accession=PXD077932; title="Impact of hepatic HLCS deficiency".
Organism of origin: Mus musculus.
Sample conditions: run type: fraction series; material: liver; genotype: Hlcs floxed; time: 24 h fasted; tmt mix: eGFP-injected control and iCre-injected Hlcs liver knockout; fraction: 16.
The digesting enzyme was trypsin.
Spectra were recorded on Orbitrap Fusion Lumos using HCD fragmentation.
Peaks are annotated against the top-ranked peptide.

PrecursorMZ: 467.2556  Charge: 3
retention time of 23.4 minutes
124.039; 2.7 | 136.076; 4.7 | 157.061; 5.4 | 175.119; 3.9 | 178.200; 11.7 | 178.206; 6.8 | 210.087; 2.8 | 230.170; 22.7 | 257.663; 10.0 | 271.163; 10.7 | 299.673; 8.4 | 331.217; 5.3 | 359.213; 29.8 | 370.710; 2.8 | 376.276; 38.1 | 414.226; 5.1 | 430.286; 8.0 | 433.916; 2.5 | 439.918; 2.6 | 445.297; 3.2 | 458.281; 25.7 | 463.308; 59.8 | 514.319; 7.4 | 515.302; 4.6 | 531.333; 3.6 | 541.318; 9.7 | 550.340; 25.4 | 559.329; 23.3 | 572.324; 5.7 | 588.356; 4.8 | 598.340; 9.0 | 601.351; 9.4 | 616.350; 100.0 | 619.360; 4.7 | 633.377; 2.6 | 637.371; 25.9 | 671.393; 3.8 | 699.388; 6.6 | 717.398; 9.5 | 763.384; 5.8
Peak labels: 376.276 [y1 +K(+229.16)], 463.308 [y2 +S], 550.340 [y3 +S], 637.371 [y4 +S], 359.213 [b1 +(+229.16)-E], 458.281 [b2 +V], 559.329 [b3 +T], 616.350 [b4 +G], 763.384 [b5 +M(+15.99)], 445.297 [y2-H2O], 619.360 [y4-H2O], 541.318 [b3-H2O], 598.340 [b4-H2O], 699.388 [b5-CH4SO], 331.217 [a1], 430.286 [a2], 531.333 [a3], 588.356 [a4], 230.170 [cleaved tag]
Sequences that fit:
  (+229.16)-EVTGM(+15.99)SSSK(+229.16) (very strong)
Chemical formula: C52[13C]8H104N12[15N]2O21S
Precursor mass error: +1.4 ppm
Explained intensity: 77%
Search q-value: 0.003
Protein's organism: Mus musculus
Observed mass: 1398.745 Da
Order not shown by the fragments: none